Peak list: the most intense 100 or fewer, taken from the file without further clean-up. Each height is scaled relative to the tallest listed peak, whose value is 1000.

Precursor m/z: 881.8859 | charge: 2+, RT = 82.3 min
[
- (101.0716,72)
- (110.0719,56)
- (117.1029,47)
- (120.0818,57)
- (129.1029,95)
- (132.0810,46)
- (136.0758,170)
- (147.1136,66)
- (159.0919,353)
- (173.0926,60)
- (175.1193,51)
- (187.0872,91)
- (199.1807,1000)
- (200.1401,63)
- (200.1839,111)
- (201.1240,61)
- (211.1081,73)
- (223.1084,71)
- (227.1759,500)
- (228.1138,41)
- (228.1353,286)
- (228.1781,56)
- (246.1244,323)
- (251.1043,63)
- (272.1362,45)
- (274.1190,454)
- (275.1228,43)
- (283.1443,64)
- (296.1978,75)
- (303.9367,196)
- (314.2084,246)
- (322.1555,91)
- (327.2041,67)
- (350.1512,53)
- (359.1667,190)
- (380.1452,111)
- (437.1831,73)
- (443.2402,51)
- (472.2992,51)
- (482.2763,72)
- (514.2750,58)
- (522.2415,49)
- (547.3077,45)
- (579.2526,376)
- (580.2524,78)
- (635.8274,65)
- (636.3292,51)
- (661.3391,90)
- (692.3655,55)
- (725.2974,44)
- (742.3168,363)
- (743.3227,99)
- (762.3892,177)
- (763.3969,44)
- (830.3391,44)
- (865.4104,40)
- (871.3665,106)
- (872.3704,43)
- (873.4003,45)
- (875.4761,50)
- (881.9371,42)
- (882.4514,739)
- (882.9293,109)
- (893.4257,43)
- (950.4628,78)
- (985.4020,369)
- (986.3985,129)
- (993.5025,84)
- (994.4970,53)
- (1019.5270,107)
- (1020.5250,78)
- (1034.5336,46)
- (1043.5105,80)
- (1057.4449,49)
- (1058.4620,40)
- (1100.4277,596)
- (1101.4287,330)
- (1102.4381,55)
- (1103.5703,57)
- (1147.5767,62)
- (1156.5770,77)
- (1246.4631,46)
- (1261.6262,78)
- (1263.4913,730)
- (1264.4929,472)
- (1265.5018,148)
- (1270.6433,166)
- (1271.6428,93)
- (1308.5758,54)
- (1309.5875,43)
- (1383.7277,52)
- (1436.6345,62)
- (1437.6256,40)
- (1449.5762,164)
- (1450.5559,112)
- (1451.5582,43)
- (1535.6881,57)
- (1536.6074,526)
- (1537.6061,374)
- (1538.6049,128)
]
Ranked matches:
- LISWYDNEYGYSN[-17.0265]R [leaning, 75%]
- none of these [doubtful, 25%]
Annotation: 199.1807 is a2, 1263.4913 is y10, 1100.4277 is y9, 1536.6074 is y12, 227.1759 is b2, 1264.4929 is y10 M+1, 274.1190 is internal-SW, 579.2526 is y5, 1537.6061 is y12 M+1, 985.4020 is y8, 742.3168 is y6, 159.0919 is immonium W, 1101.4287 is y9 M+1, 246.1244 is internal-SW-CO, 314.2084 is b3, 359.1667 is y3, 136.0758 is immonium Y, 1449.5762 is y11, 1265.5018 is y10 M+2, 986.3985 is y8 M+1, 1538.6049 is y12 M+2, 200.1839 is a2 M+1, 871.3665 is y7, 743.3227 is y6 M+1, 322.1555 is internal-WY-CO, 580.2524 is y5 M+1, 296.1978 is b3-H2O, 437.1831 is internal-SWY, 482.2763 is b4-H2O, 223.1084 is internal-YS-CO, 251.1043 is internal-YS, 201.1240 is internal-IS, 228.1781 is b2 M+1, 1102.4381 is y9 M+2, 350.1512 is internal-WY, 175.1193 is y1, 1246.4631 is y10-NH3, 272.1362 is y2, 725.2974 is y11(2+), 872.3704 is y7 M+1, 275.1228 is internal-SW M+1

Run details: The biological source of the sample is Mus musculus. Proteolysis was carried out with trypsin. The fragmentation method was HCD, and the measurements were made on Q Exactive HF-X.